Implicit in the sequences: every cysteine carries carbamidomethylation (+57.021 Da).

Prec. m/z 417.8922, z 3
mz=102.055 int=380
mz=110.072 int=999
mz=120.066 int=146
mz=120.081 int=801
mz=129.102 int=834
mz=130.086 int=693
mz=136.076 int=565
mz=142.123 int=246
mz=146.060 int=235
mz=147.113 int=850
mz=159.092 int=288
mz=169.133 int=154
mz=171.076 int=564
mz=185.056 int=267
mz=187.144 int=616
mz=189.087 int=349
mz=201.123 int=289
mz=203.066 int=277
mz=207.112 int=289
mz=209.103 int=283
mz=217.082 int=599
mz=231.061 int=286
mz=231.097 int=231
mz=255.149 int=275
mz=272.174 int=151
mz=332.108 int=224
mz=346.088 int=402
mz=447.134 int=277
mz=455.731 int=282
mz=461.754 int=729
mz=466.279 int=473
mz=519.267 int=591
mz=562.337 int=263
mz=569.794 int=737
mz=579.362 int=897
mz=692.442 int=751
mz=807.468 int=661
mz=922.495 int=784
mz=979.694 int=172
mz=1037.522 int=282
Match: LTDDDLLRYK
Certainty: almost certain, 99%
Modifications: none | Formula: C55H90N14O19 | Error: +3.3 ppm | Matched intensity: 67% | Cleavages seen: 8 of 9 | Measured neutral mass: 1250.655 Da | Residues whose order the peaks leave open: R8-Y9
Fragment annotation: 129.102: y1-H2O, 130.086: y1-NH3, 136.076: Imm-Y, 147.113: y1, 187.144: a2, 189.087: internal TD-CO, 203.066: internal DD-CO, 217.082: internal TD, 231.061: internal DD, 332.108: internal TDD, 346.088: internal DDD, 447.134: internal TDDD, 461.754: y7++, 466.279: y3, 519.267: y8++, 562.337: y4-NH3, 569.794: y9++, 579.362: y4, 692.442: y5, 807.468: y6, 922.495: y7, 1037.522: y8

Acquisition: The biological source of the sample is Homo sapiens. Sample conditions: method: Q Exactive, LC-MS/MS. Peptide fragmentation: HCD.